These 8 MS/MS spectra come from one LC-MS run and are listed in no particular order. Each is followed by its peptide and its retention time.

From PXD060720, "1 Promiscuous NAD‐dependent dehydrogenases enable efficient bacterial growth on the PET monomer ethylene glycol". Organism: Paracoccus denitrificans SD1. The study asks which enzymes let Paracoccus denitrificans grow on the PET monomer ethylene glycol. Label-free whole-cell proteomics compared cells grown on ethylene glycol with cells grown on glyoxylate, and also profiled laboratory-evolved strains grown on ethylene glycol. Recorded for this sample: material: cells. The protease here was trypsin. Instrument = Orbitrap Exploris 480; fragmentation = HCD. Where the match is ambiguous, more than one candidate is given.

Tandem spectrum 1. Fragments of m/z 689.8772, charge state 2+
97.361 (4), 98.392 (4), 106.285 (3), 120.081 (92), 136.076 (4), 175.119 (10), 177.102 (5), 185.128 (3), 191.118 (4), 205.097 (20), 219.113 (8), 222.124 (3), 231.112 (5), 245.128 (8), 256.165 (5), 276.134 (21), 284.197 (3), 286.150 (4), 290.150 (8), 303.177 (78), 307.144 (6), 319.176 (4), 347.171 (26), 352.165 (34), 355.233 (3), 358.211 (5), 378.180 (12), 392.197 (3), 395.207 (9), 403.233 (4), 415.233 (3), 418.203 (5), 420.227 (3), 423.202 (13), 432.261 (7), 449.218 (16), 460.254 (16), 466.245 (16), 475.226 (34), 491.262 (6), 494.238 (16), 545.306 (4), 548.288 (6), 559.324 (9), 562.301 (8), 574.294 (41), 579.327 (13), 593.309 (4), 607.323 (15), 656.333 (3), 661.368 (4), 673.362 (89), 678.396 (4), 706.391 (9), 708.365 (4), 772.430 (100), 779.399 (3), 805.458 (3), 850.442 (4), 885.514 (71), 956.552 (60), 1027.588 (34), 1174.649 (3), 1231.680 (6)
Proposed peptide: FGFAALVVVGDQR [very strong]
Matched peaks: 120.081 immonium F; 175.119 y1; 177.102 a2; 185.128 internal-AL; 191.118 internal-FA-CO; 205.097 b2; 219.113 internal-FA; 256.165 internal-AAL; 276.134 internal-GFA; 284.197 internal-ALV; 286.150 y2-NH3; 290.150 internal-FAA; 303.177 y2; 347.171 internal-GFAA; 352.165 b3; 355.233 internal-AALV; 395.207 a4; 403.233 internal-FAAL; 418.203 y3; 423.202 b4; 466.245 a5; 475.226 y4; 494.238 b5; 574.294 y5; 579.327 a6; 607.323 b6; 656.333 y6-NH3; 673.362 y6; 678.396 a7; 706.391 b7; 772.430 y7; 805.458 b8; 885.514 y8; 956.552 y9; 1027.588 y10; 1174.649 y11; 1231.680 y12
Elution time: 86.9 minutes

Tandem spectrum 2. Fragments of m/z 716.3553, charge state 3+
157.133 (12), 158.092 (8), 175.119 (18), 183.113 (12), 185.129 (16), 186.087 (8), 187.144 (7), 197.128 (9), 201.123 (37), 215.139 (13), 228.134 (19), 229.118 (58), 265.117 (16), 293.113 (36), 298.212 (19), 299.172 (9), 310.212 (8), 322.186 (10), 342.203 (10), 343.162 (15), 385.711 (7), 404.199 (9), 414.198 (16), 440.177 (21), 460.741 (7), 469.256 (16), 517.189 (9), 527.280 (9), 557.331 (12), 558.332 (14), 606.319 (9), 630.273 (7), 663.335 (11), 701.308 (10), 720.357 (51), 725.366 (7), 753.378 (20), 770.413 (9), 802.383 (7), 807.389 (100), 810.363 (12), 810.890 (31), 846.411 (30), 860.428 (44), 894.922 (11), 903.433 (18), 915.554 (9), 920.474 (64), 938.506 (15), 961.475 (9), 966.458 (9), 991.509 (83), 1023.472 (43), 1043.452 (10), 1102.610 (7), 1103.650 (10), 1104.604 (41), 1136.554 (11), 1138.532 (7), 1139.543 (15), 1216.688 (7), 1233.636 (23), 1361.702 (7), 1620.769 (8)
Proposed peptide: IDINADGSQELALSGGHFFR [very strong]
Matched peaks: 157.133 internal-LA-CO; 158.092 y1-NH3; 175.119 y1; 185.129 internal-LA; 186.087 internal-NA; 201.123 a2; 228.134 internal-IN; 229.118 b2; 298.212 internal-LAL; 299.172 internal-INA; 322.186 y2; 342.203 b3; 343.162 internal-DIN; 404.199 y7++; 414.198 internal-DINA; 460.741 y8++; 469.256 y3; 527.280 b5; 606.319 y4; 663.335 y5; 720.357 y6; 753.378 y14++; 802.383 y15-NH3++; 807.389 y7; 810.890 y15++; 846.411 y16++; 894.922 y17-NH3++; 903.433 y17++; 920.474 y8; 991.509 y9; 1104.604 y10; 1138.532 b11-H2O; 1233.636 y11; 1361.702 y12; 1620.769 y15
Elution time: 72.0 minutes

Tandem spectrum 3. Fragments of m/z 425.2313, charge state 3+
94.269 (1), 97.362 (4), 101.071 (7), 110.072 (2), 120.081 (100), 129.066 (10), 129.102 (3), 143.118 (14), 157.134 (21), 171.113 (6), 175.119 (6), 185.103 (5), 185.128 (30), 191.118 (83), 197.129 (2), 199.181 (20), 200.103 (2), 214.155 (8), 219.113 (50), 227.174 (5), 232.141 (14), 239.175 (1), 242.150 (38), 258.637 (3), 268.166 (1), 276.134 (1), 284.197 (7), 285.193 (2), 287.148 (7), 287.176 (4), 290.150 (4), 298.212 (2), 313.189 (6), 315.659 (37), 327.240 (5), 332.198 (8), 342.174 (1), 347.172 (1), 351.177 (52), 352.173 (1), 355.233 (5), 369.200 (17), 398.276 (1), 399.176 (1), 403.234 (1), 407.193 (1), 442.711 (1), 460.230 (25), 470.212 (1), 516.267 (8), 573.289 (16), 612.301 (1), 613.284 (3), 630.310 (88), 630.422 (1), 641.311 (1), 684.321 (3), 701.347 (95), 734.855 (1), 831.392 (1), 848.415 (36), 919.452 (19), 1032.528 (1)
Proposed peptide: AGIIAFAGGFHGR [very strong]
Matched peaks: 101.071 a2; 110.072 immonium H; 120.081 immonium F; 129.066 b2; 143.118 internal-GI-CO; 157.134 internal-IA-CO; 171.113 internal-GI; 175.119 y1; 185.103 y3++; 185.128 internal-IA; 191.118 internal-AF-CO; 199.181 internal-II-CO; 214.155 a3; 219.113 internal-AF; 227.174 internal-II; 232.141 y2; 242.150 b3; 258.637 y4++; 276.134 internal-FAG; 284.197 internal-GII; 287.148 y5++; 290.150 internal-AFA; 298.212 internal-IIA; 315.659 y6++; 327.240 a4; 332.198 internal-IAF; 347.172 internal-AFAG; 351.177 y7++; 352.173 y3-NH3; 355.233 b4; 369.200 y3; 399.176 internal-GGFH; 403.234 internal-IAFA; 460.230 y9++; 516.267 y4; 573.289 y5; 613.284 y6-NH3; 630.310 y6; 684.321 y7-NH3; 701.347 y7; 831.392 y8-NH3; 848.415 y8; 919.452 y9; 1032.528 y10
Elution time: 58.5 minutes

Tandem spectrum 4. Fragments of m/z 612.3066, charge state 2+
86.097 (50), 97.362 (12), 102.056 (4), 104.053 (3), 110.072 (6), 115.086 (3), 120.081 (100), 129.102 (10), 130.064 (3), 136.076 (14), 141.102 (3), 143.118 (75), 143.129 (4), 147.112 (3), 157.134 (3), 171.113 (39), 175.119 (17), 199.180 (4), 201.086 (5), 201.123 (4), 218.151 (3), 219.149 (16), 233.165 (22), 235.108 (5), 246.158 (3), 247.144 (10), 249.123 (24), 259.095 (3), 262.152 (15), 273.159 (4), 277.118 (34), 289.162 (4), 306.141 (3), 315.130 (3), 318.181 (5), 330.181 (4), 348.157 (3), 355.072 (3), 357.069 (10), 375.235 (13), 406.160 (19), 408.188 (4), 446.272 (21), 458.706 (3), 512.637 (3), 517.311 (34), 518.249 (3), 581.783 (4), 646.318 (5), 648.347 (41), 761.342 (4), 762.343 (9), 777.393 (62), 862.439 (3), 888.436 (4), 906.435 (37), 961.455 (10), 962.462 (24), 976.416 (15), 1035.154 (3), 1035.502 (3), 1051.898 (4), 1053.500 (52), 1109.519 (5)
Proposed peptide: AVFEEMAAISR [very strong]
Matched peaks: 86.097 immonium L/I; 102.056 immonium E; 104.053 immonium M; 120.081 immonium F; 143.118 a2; 171.113 b2; 175.119 y1; 201.123 internal-IS; 219.149 internal-VF-CO; 247.144 internal-VF; 249.123 internal-FE-CO; 259.095 internal-EE; 262.152 y2; 277.118 internal-FE; 318.181 b3; 375.235 y3; 406.160 internal-FEE; 446.272 y4; 517.311 y5; 518.249 y9-H2O++; 648.347 y6; 777.393 y7; 906.435 y8; 962.462 b9; 1035.502 y9-H2O; 1053.500 y9
Elution time: 59.2 minutes

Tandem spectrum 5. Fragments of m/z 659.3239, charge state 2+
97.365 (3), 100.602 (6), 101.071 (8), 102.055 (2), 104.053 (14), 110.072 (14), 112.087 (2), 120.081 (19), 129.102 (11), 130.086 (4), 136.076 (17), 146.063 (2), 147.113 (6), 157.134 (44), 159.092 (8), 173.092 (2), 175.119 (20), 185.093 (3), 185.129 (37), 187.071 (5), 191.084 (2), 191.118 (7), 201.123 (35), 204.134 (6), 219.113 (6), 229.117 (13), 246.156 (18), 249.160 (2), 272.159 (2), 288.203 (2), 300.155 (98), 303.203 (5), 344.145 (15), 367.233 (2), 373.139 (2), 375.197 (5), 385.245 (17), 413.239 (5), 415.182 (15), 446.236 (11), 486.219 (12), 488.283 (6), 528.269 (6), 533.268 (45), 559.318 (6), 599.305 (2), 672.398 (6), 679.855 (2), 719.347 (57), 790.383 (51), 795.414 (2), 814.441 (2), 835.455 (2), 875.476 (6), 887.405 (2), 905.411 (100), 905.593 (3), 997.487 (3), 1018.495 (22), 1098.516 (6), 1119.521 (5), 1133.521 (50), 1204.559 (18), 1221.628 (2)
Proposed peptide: LADIDAWSAEAR [very strong]
Matched peaks: 102.055 immonium E; 112.087 immonium R-NH3; 157.134 a2; 159.092 immonium W; 175.119 y1; 185.129 b2; 187.071 internal-AD; 201.123 internal-DI-CO; 229.117 internal-DI; 246.156 y2; 272.159 a3; 300.155 b3; 344.145 internal-DID; 375.197 y3; 385.245 a4; 413.239 b4; 415.182 internal-ADID; 446.236 y4; 528.269 b5; 533.268 y5; 599.305 b6; 719.347 y6; 790.383 y7; 887.405 y8-H2O; 905.411 y8; 1018.495 y9; 1133.521 y10; 1204.559 y11
Elution time: 53.9 minutes

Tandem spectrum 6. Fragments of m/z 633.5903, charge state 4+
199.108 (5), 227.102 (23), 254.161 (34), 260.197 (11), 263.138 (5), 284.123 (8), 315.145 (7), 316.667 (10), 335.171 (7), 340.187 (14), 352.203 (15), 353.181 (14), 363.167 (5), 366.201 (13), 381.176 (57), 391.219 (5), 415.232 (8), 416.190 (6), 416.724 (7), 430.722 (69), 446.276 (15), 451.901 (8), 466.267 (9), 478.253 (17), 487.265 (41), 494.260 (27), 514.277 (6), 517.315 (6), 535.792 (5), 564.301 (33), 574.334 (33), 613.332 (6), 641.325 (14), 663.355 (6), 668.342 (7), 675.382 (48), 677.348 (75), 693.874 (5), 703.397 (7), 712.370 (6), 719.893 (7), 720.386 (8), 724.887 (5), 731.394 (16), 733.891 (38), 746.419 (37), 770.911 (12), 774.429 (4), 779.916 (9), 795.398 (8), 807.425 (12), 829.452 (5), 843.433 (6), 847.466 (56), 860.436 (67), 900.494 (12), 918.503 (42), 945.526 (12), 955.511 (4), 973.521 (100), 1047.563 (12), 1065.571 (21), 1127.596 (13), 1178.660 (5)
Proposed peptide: RPHSPGVELPGPELFATATGAWIK [very strong]
Matched peaks: 199.108 internal-PE-CO; 227.102 internal-PE; 254.161 b2; 260.197 y2; 284.123 internal-GPE; 315.145 internal-GAW; 316.667 b6++; 340.187 internal-ELP; 366.201 b7++; 381.176 internal-PGPE; 391.219 b3; 415.232 y8-H2O++; 416.190 internal-TGAW; 430.722 b8++; 446.276 y3; 451.901 b13+++; 478.253 b4; 487.265 b9++; 494.260 internal-PGPEL; 517.315 y4; 535.792 b10++; 564.301 b11++; 574.334 y5; 641.325 internal-PGPELF; 668.342 b13-H2O++; 675.382 y6; 677.348 b13++; 693.874 y13-H2O++; 703.397 a7; 724.887 b14-H2O++; 731.394 b7; 733.891 b14++; 746.419 y7; 770.911 y15-H2O++; 779.916 y15++; 807.425 b15++; 829.452 y8-H2O; 847.466 y8; 860.436 b8; 900.494 y9-H2O; 918.503 y9; 945.526 a9; 955.511 b9-H2O; 973.521 b9; 1047.563 y10-H2O; 1065.571 y10; 1127.596 b11; 1178.660 y11
Elution time: 97.1 minutes

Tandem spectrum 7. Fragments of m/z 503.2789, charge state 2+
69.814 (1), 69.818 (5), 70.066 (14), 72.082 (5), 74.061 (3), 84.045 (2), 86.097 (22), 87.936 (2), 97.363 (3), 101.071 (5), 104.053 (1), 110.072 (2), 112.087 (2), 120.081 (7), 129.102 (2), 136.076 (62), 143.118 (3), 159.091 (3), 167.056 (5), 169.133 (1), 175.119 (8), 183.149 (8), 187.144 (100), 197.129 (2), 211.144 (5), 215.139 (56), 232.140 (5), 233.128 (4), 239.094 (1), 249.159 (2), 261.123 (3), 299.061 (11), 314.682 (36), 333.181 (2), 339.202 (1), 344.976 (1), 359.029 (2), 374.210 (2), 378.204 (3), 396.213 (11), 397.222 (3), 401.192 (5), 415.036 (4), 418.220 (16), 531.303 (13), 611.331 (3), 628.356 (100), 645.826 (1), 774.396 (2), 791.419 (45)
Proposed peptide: TLYPIWGR [very strong]
Matched peaks: 70.066 immonium P; 74.061 a1; 86.097 immonium L/I; 112.087 immonium R-NH3; 136.076 immonium Y; 159.091 immonium W; 175.119 y1; 183.149 internal-PI-CO; 187.144 a2; 197.129 b2-H2O; 211.144 internal-PI; 215.139 b2; 232.140 y2; 233.128 internal-YP-CO; 261.123 internal-YP; 314.682 y5++; 374.210 internal-LYP; 378.204 b3; 396.213 y6++; 397.222 internal-PIW; 401.192 y3-NH3; 418.220 y3; 531.303 y4; 611.331 y5-NH3; 628.356 y5; 774.396 y6-NH3; 791.419 y6
Elution time: 63.0 minutes

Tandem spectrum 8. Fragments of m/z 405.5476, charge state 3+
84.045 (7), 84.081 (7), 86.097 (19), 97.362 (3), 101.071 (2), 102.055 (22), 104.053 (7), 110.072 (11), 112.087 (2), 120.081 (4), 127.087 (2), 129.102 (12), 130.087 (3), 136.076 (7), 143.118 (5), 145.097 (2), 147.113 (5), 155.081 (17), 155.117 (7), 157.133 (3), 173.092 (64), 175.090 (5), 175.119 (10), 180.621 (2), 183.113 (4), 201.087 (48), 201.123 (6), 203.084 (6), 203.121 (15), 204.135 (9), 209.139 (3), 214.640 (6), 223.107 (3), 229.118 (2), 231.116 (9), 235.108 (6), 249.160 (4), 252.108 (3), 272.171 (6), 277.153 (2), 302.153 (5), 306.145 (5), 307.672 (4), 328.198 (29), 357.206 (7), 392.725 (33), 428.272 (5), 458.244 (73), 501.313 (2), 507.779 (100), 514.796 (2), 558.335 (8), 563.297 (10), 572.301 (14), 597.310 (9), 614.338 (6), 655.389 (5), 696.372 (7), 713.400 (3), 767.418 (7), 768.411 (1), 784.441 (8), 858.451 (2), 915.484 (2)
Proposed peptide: AEVMAVGERPR [very strong]
Matched peaks: 84.045 immonium E-H2O; 102.055 immonium E; 104.053 immonium M; 112.087 immonium R-NH3; 173.092 a2; 175.090 internal-MA-CO; 175.119 y1; 201.087 b2; 201.123 internal-EV-CO; 203.084 internal-MA; 203.121 internal-VM-CO; 214.640 y3++; 229.118 internal-EV; 231.116 internal-VM; 272.171 y2; 302.153 internal-VMA; 307.672 y5++; 357.206 y6++; 392.725 y7++; 428.272 y3; 458.244 y8++; 507.779 y9++; 563.297 y10-H2O++; 572.301 y10++; 597.310 y5-NH3; 614.338 y5; 696.372 y6-NH3; 713.400 y6; 767.418 y7-NH3; 784.441 y7; 915.484 y8
Elution time: 20.7 minutes